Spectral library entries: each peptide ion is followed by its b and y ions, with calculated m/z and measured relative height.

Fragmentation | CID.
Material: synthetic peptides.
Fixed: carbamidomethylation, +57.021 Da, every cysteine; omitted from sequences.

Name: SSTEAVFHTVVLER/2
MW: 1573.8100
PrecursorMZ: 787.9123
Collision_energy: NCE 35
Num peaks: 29
304.162 4 y2
405.162 6 b4
417.246 9 y3
427.248 6 y7 2+
430.201 2 b8 2+
476.199 9 b5
500.782 4 y8 2+
516.314 15 y4
530.259 6 b10 2+
550.317 6 y9 2+
575.267 9 b6
585.835 11 y10 2+
615.382 15 y5
650.356 20 y11 2+
700.856 22 b13 2+
716.430 33 y6
722.336 17 b7
744.396 20 y13 2+
853.489 59 y7
859.394 15 b8
960.442 15 b9
1000.557 100 y8
1059.510 7 b10
1099.626 28 y9
1158.579 9 b11
1170.663 15 y10
1271.663 4 b12
1299.706 6 y11
1400.706 13 b13

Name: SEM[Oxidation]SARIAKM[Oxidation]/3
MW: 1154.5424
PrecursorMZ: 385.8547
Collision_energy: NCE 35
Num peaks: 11
166.053 5 y1
217.082 12 b2
317.689 1 y5 2+
339.647 1 b6 2+
353.207 5 y6 2+
365.185 36 y3
396.723 16 y7 2+
470.241 100 y8 2+
478.269 2 y4
522.186 10 b5
534.762 5 y9 2+

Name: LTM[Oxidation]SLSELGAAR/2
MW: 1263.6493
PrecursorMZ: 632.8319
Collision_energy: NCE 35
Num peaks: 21
215.139 2 b2
246.156 5 y2
317.193 8 y3
362.174 3 b3
374.215 33 y4
449.206 6 b4
487.299 22 y5
525.766 53 y10 2+
562.291 21 b5
576.290 22 y11 2+
616.341 29 y6
649.323 3 b6
703.373 100 y7
778.365 5 b7
816.457 14 y8
891.449 11 b8
903.489 29 y9
948.471 4 b9
1019.508 5 b10
1050.525 12 y10
1090.545 4 b11

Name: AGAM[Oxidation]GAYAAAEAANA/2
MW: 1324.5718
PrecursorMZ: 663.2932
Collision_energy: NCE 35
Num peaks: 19
200.103 5 b3
204.098 15 y2
275.135 8 y3
346.172 22 y4
347.138 17 b4
404.160 5 b5
475.197 35 b6
546.252 100 y6
617.289 55 y7
638.260 15 b7
688.326 5 y8
709.297 70 b8
780.334 67 b9
851.389 82 y9
922.427 5 y10
979.448 2 y11
980.414 92 b11
1051.451 47 b12
1122.488 95 b13

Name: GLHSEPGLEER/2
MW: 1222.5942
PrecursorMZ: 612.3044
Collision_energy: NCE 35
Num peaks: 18
262.627 1 b5 2+
304.162 12 y2
308.172 15 b3
350.685 2 y6 2+
395.204 7 b4
433.204 3 y3
524.246 33 b5
525.249 6 b10 2+
527.252 98 y9 2+
583.794 1 y10 2+
603.310 29 y5
700.362 100 y6
791.405 3 b8
829.405 22 y7
916.437 58 y8
920.447 10 b9
1049.490 2 b10
1053.496 2 y9

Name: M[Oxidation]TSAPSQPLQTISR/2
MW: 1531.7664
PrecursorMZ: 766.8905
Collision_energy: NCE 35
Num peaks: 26
249.090 7 b2
262.151 6 y2
336.122 1 b3
375.235 4 y3
407.159 14 b4
476.283 14 y4
563.814 10 y10 2+
591.244 3 b6
599.333 9 y11 2+
604.341 8 y5
642.849 3 y12 2+
693.373 4 y13 2+
717.425 2 y6
719.303 17 b7
814.478 59 y7
816.356 2 b8
929.440 6 b9
942.537 5 y8
1029.569 3 y9
1057.498 8 b10
1126.621 100 y10
1158.546 3 b11
1197.659 7 y11
1271.630 8 b12
1284.691 7 y12
1358.662 4 b13

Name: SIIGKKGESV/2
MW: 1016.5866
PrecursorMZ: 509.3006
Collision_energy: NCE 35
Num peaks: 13
201.123 13 b2
205.118 3 y2
314.207 3 b3
352.701 4 y7 2+
409.243 100 y8 2+
450.761 3 b9 2+
465.785 4 y9 2+
519.277 5 y5
627.419 1 b6
647.372 5 y6
704.394 41 y7
813.483 4 b8
817.478 34 y8

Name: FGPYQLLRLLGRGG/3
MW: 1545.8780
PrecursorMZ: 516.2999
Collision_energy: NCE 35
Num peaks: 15
205.097 5 b2
346.183 11 y4
364.730 8 y7 2+
421.272 8 y8 2+
459.267 5 y5
465.213 3 b4
477.814 8 y9 2+
488.274 11 b8 2+
541.843 24 y10 2+
544.816 5 b9 2+
572.352 5 y6
601.358 5 b10 2+
623.375 19 y11 2+
671.901 100 y12 2+
700.412 32 y13 2+

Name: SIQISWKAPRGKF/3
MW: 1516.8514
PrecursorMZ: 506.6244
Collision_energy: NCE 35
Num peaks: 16
166.086 2 y1
201.123 6 b2
329.182 5 b3
338.200 4 y6 2+
402.248 2 y7 2+
442.266 2 b4
457.758 14 b8 2+
495.288 7 y8 2+
538.804 21 y9 2+
595.346 19 y10 2+
604.357 3 y5
612.846 4 b11 2+
659.375 100 y11 2+
675.394 3 y6
676.893 8 b12 2+
715.917 2 y12 2+

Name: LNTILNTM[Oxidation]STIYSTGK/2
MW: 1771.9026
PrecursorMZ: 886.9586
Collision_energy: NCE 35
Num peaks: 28
305.182 6 y3
329.182 12 b3
392.214 21 y4
442.266 15 b4
555.277 54 y5
609.787 1 y11 2+
666.329 6 y12 2+
668.361 13 y6
669.393 9 b6
722.871 4 y13 2+
769.409 11 y7
770.441 7 b7
773.395 10 y14 2+
830.417 3 y15 2+
856.441 32 y8
917.476 2 b8
1003.477 30 y9
1004.508 10 b9
1104.524 39 y10
1105.556 16 b10
1218.567 100 y11
1331.651 82 y12
1381.703 9 b12
1444.735 10 y13
1468.735 2 b13
1545.783 4 y14
1569.783 2 b14
1626.804 1 b15

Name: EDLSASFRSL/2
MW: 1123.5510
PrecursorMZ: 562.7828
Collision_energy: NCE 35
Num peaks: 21
219.134 11 y2
245.077 8 b2
305.171 2 y5 2+
358.161 5 b3
375.235 15 y3
384.206 4 y7 2+
440.748 15 y8 2+
445.193 10 b4
453.719 5 b8 2+
497.235 100 b9 2+
498.261 40 y9 2+
516.230 10 b5
522.303 25 y4
603.262 3 b6
609.336 46 y5
680.373 21 y6
750.330 7 b7
767.405 22 y7
880.489 8 y8
906.432 7 b8
993.464 5 b9

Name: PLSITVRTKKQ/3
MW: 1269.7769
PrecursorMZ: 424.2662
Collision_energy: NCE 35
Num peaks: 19
147.076 5 y1
211.144 9 b2
275.171 4 y2
298.176 2 b3
330.711 2 y5 2+
380.245 3 y6 2+
384.242 2 b7 2+
403.266 10 y3
411.260 25 b4
430.769 4 y7 2+
487.311 11 y8 2+
498.814 7 b9 2+
504.314 6 y4
512.308 2 b5
530.827 100 y9 2+
562.861 10 b10 2+
587.369 39 y10 2+
660.415 2 y5
860.531 2 y7

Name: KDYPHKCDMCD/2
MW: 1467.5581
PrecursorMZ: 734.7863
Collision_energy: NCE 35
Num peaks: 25
244.129 8 b2
294.075 18 y2
407.193 31 b3
425.116 15 y3
465.219 2 b7 2+
483.167 13 y7 2+
504.245 2 b4
522.732 3 b8 2+
531.694 17 y8 2+
540.143 3 y4
588.252 10 b9 2+
613.225 32 y9 2+
641.304 29 b5
668.268 100 b10 2+
670.739 37 y10 2+
700.174 21 y5
769.399 38 b6
828.268 39 y6
929.430 17 b7
965.327 18 y7
1044.457 37 b8
1062.380 59 y8
1175.497 28 b9
1225.443 32 y9
1340.470 8 y10